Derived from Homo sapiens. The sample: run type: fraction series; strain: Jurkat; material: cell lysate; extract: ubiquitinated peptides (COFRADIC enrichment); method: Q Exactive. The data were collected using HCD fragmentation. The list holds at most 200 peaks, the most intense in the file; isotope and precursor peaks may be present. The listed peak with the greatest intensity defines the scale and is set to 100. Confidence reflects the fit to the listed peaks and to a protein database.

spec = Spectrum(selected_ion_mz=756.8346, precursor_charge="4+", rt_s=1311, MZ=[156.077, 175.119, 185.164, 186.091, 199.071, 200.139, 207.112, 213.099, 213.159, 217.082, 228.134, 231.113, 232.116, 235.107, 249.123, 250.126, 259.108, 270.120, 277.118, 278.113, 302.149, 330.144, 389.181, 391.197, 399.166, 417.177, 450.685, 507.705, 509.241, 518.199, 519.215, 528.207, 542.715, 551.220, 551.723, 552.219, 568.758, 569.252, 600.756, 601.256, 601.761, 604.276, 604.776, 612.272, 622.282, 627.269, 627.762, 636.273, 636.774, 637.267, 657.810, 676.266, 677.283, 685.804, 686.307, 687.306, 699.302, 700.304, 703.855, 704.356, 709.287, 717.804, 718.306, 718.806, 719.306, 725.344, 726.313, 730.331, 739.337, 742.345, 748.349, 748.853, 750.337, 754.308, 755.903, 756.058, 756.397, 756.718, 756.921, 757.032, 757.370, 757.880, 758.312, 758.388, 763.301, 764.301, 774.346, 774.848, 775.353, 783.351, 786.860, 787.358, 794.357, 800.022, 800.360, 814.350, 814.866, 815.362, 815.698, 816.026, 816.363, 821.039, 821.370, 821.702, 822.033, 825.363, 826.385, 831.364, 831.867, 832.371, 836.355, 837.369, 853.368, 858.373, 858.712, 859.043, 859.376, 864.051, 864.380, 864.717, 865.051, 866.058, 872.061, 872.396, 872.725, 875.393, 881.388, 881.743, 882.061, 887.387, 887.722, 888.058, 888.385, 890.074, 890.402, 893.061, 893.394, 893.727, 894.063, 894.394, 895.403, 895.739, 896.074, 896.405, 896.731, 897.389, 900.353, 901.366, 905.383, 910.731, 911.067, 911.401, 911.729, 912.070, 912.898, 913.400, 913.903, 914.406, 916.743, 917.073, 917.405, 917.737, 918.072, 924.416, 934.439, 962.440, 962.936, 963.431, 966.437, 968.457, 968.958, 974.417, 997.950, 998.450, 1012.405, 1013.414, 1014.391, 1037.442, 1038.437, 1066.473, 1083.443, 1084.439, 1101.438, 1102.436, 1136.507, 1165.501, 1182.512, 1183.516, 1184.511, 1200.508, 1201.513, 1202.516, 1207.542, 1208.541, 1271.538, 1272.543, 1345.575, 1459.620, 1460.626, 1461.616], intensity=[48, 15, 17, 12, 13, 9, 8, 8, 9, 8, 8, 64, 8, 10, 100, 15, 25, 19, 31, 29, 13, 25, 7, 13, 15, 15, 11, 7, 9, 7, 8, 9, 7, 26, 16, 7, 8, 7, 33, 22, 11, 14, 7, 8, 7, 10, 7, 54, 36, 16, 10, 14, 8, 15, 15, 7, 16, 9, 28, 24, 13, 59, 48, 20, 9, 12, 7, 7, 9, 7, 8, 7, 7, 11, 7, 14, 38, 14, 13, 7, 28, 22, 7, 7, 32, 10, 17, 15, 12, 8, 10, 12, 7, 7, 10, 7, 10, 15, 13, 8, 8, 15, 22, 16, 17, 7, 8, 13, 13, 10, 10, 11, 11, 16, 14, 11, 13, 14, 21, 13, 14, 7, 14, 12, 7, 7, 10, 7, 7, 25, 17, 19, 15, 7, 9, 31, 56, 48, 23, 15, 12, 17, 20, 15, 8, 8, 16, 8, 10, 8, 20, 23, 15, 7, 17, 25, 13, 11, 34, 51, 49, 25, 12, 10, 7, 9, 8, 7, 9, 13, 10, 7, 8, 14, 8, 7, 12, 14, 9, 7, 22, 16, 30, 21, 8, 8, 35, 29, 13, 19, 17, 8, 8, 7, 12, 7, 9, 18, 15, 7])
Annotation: y1 at 156.077; int. SE-H2O at 199.071; int. NL-CO at 200.139; int. YA-CO at 207.112; y2 at 213.099; int. SE at 217.082; int. NL at 228.134; int. YA at 235.107; a2 at 249.123; a2 M+1 at 250.126; b2-H2O at 259.108; y3 at 270.120; b2 at 277.118; int. YN at 278.113; b3-H2O at 330.144; int. YNL at 391.197; b4-H2O at 417.177; y9++ at 450.685; y10++ at 507.705; y5 at 518.199; b10-NH3++ at 542.715; y11++ at 551.220; y11++ M+1 at 551.723; b11++ at 600.756; b11++ M+1 at 601.256; b11++ M+2 at 601.761; y13-CH4SO++ at 604.276; y13-CH4SO++ M+1 at 604.776; y7-CH4SO at 612.272; y13-H2O++ at 627.269; y13-NH3++ at 627.762; y13++ at 636.273; y13++ M+1 at 636.774; y7 at 676.266; y14-CH4SO++ at 685.804; y14-CH4SO++ M+1 at 686.307; y8-CH4SO at 699.302; y8-CH4SO M+1 at 700.304; y14-NH3++ at 709.287; y14++ at 717.804; y14++ M+1 at 718.306; y14++ M+2 at 718.806; y14++ M+3 at 719.306; y15-CH4SO++ at 742.345; y8 at 763.301; y8 M+1 at 764.301; y15++ at 774.346; y15++ M+1 at 774.848; y15++ M+2 at 775.353; b14-H2O++ at 786.860; b14-NH3++ at 787.358; y23+++ at 821.039; y23+++ M+1 at 821.370; y23+++ M+2 at 821.702; y23+++ M+3 at 822.033; y16++ at 831.364; y16++ M+1 at 831.867; y16++ M+2 at 832.371; y24+++ at 864.051; y24+++ M+1 at 864.380; y24+++ M+2 at 864.717; y24+++ M+3 at 865.051; y25+++ at 893.061; y25+++ M+1 at 893.394; y25+++ M+2 at 893.727; y25+++ M+3 at 894.063; y9 at 900.353; b16++ at 912.898; b16++ M+1 at 913.400; b16++ M+2 at 913.903; b16++ M+3 at 914.406; y26+++ at 916.743; y26+++ M+1 at 917.073; y26+++ M+2 at 917.405; y26+++ M+3 at 917.737; b17++ at 962.440; b17++ M+1 at 962.936; b17++ M+2 at 963.431; y19++ at 997.950; y19++ M+1 at 998.450; b9-H2O at 1012.405; b9-H2O M+1 at 1013.414; y10 at 1014.391; y11-CH4SO at 1037.442; y11-CH4SO M+1 at 1038.437; y20++ at 1066.473; b10-H2O at 1083.443; b10-H2O M+1 at 1084.439; b10 at 1101.438; b10 M+1 at 1102.436; y12-CH4SO at 1136.507; y22-NH3++ at 1165.501; b11-H2O at 1182.512; b11-H2O M+1 at 1183.516; b11-H2O M+2 at 1184.511; b11 at 1200.508; b11 M+1 at 1201.513; b11 M+2 at 1202.516; y13-CH4SO at 1207.542; y13-CH4SO M+1 at 1208.541; y13 at 1271.538; y13 M+1 at 1272.543; b12-H2O at 1345.575; b13-H2O at 1459.620; b13-H2O M+1 at 1460.626
Proposed sequence: EFASENTNHAVYNLYAVSNHSGTTM(+15.99)GGH
Confidence in the match: 0.99
Molecular formula: C128H186N38O46S
Calculated mass: 3023.3104 Da
Mass error: -0.4 ppm
Explained intensity: 63%
Backbone bonds with an ion: 22 of 27
Protein match: Ubiquitin carboxyl-terminal hydrolase 2 (USP2, O75604)
Protein positions: 530-557
Organism: Homo sapiens
Order not fixed by the main ion series: E1-F2, N6-N8, G22-T23, T24-M25